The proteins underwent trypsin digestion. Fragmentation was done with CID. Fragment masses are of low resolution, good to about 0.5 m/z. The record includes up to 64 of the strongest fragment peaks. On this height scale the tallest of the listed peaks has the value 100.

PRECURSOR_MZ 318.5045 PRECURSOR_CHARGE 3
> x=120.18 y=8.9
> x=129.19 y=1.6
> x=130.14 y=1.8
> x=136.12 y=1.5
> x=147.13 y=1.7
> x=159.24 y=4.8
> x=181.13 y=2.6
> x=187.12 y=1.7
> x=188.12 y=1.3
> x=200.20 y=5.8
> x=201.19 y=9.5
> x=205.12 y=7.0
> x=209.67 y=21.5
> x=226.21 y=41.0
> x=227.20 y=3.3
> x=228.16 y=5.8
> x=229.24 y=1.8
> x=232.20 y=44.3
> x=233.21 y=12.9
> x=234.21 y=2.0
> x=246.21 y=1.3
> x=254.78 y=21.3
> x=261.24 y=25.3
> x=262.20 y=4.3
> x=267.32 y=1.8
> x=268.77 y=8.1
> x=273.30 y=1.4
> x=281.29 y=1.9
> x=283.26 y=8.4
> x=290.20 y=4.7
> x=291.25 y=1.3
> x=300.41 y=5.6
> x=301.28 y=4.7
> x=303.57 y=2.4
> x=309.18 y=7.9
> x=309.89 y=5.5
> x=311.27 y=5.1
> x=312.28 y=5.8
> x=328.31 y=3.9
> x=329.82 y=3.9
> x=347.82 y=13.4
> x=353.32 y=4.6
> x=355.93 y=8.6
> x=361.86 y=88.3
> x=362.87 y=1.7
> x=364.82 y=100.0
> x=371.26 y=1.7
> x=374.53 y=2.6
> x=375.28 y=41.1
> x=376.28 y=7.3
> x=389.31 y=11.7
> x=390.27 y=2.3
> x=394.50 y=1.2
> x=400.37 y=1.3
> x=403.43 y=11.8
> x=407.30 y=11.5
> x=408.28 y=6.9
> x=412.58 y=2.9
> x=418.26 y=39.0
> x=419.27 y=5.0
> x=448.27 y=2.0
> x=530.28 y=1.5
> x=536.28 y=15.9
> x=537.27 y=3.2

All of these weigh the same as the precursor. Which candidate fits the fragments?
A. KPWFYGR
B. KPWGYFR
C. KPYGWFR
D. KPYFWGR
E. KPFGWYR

D, peptide KPYFWGR.

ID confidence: high
Labelled peaks:
120.18,imm. F
159.24,imm. W
209.67,y3^2
226.21,b2
232.20,y2
268.77,b4^2
283.26,y4^2
361.86,b5^2
364.82,y5^2
389.31,b3
418.26,y3
419.27,y3+i
536.28,b4
537.27,b4+i